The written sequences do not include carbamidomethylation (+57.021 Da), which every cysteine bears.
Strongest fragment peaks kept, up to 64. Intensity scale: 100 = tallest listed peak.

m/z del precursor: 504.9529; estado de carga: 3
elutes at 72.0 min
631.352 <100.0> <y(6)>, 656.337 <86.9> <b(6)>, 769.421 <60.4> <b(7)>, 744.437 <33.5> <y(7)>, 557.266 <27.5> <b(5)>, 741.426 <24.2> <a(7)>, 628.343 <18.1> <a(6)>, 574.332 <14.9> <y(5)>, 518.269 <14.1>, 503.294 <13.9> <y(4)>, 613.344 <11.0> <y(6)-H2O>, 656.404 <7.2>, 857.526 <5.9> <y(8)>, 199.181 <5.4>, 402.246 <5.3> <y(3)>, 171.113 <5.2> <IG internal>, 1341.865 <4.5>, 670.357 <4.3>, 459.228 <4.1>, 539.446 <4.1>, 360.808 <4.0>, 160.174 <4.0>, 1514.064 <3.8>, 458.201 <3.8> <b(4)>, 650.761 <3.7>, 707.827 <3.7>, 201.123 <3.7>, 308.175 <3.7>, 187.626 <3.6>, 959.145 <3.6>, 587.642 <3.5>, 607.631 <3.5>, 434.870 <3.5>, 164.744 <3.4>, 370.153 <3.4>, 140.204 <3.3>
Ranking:
  DRGEVVIIGATNRL [99%]
Monoisotopic mass: 1511.8420 Da; Backbone bonds with an ion: 8 of 13; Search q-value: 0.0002; Species: Trichoplusia ni; Neutral mass: 1511.837 Da

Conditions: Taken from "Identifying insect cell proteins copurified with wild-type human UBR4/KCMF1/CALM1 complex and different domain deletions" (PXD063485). The sample was sourced from Trichoplusia ni. The sample: strain: High Five cells; material: purified recombinant human UBR4/KCMF1/CALM1 complex with copurified insect proteins; extract: HisTrap affinity and size-exclusion purification. Digestion of the proteins employed Asp-N. Fragmentation by HCD; spectra measured on Orbitrap Exploris 480.